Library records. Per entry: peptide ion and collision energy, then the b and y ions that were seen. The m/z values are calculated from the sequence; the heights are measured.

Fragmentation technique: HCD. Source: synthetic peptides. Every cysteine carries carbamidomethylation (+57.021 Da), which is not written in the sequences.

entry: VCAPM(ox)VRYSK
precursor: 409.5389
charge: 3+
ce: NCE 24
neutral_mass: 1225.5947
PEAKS
- 147.113:5.0 (y1)
- 234.145:1.0 (y2)
- 260.106:16.0 (b2)
- 331.143:2.0 (b3)
- 400.210:4.0 (y6^2+)
- 448.737:68.0 (y7^2+)
- 484.255:100.0 (y8^2+)
- 553.309:3.0 (y4)
- 564.270:85.0 (y9^2+)
- 652.378:4.0 (y5)
- 799.413:5.0 (y6)
- 896.466:23.0 (y7)
$$$$

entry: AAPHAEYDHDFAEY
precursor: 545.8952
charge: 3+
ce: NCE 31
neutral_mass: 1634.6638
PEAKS
- 143.081:9.0 (b2)
- 182.081:100.0 (y1)
- 240.134:1.0 (b3)
- 311.124:2.0 (y2)
- 377.193:7.0 (b4)
- 448.230:5.0 (b5)
- 496.715:6.0 (b9^2+)
- 554.228:85.0 (b10^2+)
- 577.273:3.0 (b6)
- 627.762:45.0 (b11^2+)
- 663.281:31.0 (b12^2+)
- 727.802:9.0 (b13^2+)
- 740.336:1.0 (b7)
- 855.363:5.0 (b8)
- 992.422:2.0 (b9)
- 1107.449:2.0 (b10)
$$$$

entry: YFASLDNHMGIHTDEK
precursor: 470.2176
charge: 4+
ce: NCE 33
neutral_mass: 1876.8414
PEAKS
- 147.113:41.2 (y1)
- 276.155:100.0 (y2)
- 311.139:35.3 (b2)
- 315.148:11.8 (y5^2+)
- 391.182:23.5 (y3)
- 465.721:5.9 (y8^2+)
- 470.554:17.7 (y12^3+)
- 492.230:47.1 (y4)
- 499.565:23.5 (y13^3+)
- 523.244:5.9 (y14^3+)
- 534.251:35.3 (y9^2+)
- 540.234:5.9 (b9^2+)
- 591.272:35.3 (y10^2+)
- 629.289:41.2 (y5)
- 648.786:70.6 (y11^2+)
- 697.319:5.9 (b6)
- 705.328:47.1 (y12^2+)
- 748.844:76.5 (y13^2+)
- 784.362:23.5 (y14^2+)
- 799.394:47.1 (y7)
- 930.435:35.3 (y8)
- 1067.494:11.8 (y9)
$$$$

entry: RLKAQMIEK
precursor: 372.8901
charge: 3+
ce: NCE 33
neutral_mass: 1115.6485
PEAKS
- 147.113:100.0 (y1)
- 235.166:19.0 (b4^2+)
- 270.192:67.0 (b2)
- 276.155:48.0 (y2)
- 299.195:8.0 (b5^2+)
- 364.715:17.0 (b6^2+)
- 389.239:27.0 (y3)
- 398.287:47.0 (b3)
- 469.325:20.0 (b4)
- 520.280:23.0 (y4)
- 597.383:36.0 (b5)
- 719.376:4.0 (y6)
- 728.424:28.0 (b6)
$$$$

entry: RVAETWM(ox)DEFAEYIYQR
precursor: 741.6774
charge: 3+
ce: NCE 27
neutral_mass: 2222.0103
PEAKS
- 175.119:11.0 (y1)
- 256.177:2.0 (b2)
- 303.178:7.0 (y2)
- 327.214:5.0 (b3)
- 372.195:2.0 (b6^2+)
- 445.713:5.0 (b7^2+)
- 456.257:10.0 (b4)
- 466.241:38.0 (y3)
- 503.227:9.0 (b8^2+)
- 545.272:2.0 (y8^2+)
- 557.304:9.0 (b5)
- 567.748:17.0 (b9^2+)
- 579.325:23.0 (y4)
- 641.282:16.0 (b10^2+)
- 676.801:9.0 (b11^2+)
- 740.824:2.0 (y11^2+)
- 742.388:100.0 (y5)
- 743.383:30.0 (b6)
- 822.854:3.0 (b13^2+)
- 871.431:36.0 (y6)
- 890.419:13.0 (b7)
- 942.468:44.0 (y7)
- 1005.446:7.0 (b8)
- 1089.536:19.0 (y8)
- 1134.488:24.0 (b9)
- 1218.579:2.0 (y9)
- 1281.557:8.0 (b10)
- 1333.606:7.0 (y10)
- 1352.594:5.0 (b11)
- 1480.641:2.0 (y11)
- 1481.637:7.0 (b12)
- 1644.700:2.0 (b13)
$$$$

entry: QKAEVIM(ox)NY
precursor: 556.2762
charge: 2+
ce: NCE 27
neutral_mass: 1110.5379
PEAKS
- 182.081:65.0 (y1)
- 257.161:6.0 (b2)
- 296.124:100.0 (y2)
- 328.198:6.0 (b3)
- 408.718:25.0 (b7^2+)
- 443.159:82.0 (y3)
- 465.739:13.0 (b8^2+)
- 492.247:6.0 (y8^2+)
- 556.309:41.0 (b5)
- 655.312:11.0 (y5)
- 669.393:45.0 (b6)
- 816.428:53.0 (b7)
- 930.471:15.0 (b8)
$$$$

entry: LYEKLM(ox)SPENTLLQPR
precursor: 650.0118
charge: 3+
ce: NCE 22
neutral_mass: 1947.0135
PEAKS
- 257.161:2.0 (y4^2+)
- 272.172:34.0 (y2)
- 277.155:29.0 (b2)
- 313.703:2.0 (y5^2+)
- 364.227:1.0 (y6^2+)
- 400.230:33.0 (y3)
- 406.197:6.0 (b3)
- 421.248:9.0 (y7^2+)
- 441.225:2.0 (b7^2+)
- 489.752:2.0 (b8^2+)
- 513.314:100.0 (y4)
- 534.292:33.0 (b4)
- 554.273:20.0 (b9^2+)
- 577.812:38.0 (y10^2+)
- 611.295:16.0 (b10^2+)
- 626.398:51.0 (y5)
- 647.376:5.0 (b5)
- 651.330:6.0 (y11^2+)
- 661.818:57.0 (b11^2+)
- 718.361:29.0 (b12^2+)
- 727.446:26.0 (y6)
- 771.919:14.0 (y13^2+)
- 774.903:12.0 (b13^2+)
- 794.412:24.0 (b6)
- 836.440:89.0 (y14^2+)
- 838.932:7.0 (b14^2+)
- 841.489:30.0 (y7)
- 881.444:29.0 (b7)
- 917.972:30.0 (y15^2+)
- 970.532:3.0 (y8)
- 1067.584:2.0 (y9)
- 1107.539:12.0 (b9)
- 1221.582:2.0 (b10)
- 1322.630:5.0 (b11)
$$$$

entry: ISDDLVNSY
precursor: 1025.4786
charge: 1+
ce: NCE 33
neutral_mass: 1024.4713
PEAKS
- 182.081:2.0 (y1)
- 201.123:16.0 (b2)
- 269.113:7.0 (y2)
- 316.150:10.0 (b3)
- 383.156:2.0 (y3)
- 431.177:100.0 (b4)
- 544.261:15.0 (b5)
- 643.330:4.0 (b6)
- 757.373:1.0 (b7)
- 844.405:1.0 (b8)
$$$$

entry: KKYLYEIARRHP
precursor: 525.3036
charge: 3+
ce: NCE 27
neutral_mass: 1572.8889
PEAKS
- 116.071:7.0 (y1)
- 129.102:33.0 (b2^2+)
- 253.130:1.0 (y2)
- 257.197:6.0 (b2)
- 375.230:8.0 (y6^2+)
- 420.261:1.0 (b3)
- 521.283:3.0 (y8^2+)
- 533.345:1.0 (b4)
- 577.825:11.0 (y9^2+)
- 659.357:100.0 (y10^2+)
- 661.391:4.0 (b10^2+)
- 723.404:81.0 (y11^2+)
- 729.920:4.0 (b11^2+)
- 825.451:2.0 (b6)
$$$$

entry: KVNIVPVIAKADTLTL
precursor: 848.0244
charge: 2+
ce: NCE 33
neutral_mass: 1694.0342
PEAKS
- 132.102:3.0 (y1)
- 228.171:14.0 (b2)
- 233.150:16.0 (y2)
- 342.214:19.0 (b3)
- 447.281:1.0 (y4)
- 455.298:39.0 (b4)
- 522.819:5.0 (y10^2+)
- 554.366:100.0 (b5)
- 624.887:7.0 (b12^2+)
- 651.419:5.0 (b6)
- 675.411:3.0 (b13^2+)
- 731.953:2.0 (b14^2+)
- 750.487:14.0 (b7)
- 761.440:19.0 (y7)
- 832.477:14.0 (y8)
- 863.571:14.0 (b8)
- 934.608:9.0 (b9)
- 945.562:6.0 (y9)
- 1044.630:8.0 (y10)
- 1062.703:2.0 (b10)
- 1141.683:52.0 (y11)
- 1240.751:8.0 (y12)
- 1248.767:3.0 (b12)
- 1467.878:3.0 (y14)
$$$$

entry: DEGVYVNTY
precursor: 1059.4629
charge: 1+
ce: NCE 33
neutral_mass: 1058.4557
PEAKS
- 182.081:4.0 (y1)
- 245.077:28.0 (b2)
- 283.129:11.0 (y2)
- 302.098:100.0 (b3)
- 397.172:4.0 (y3)
- 401.167:66.0 (b4)
- 564.230:14.0 (b5)
- 663.298:2.0 (b6)
$$$$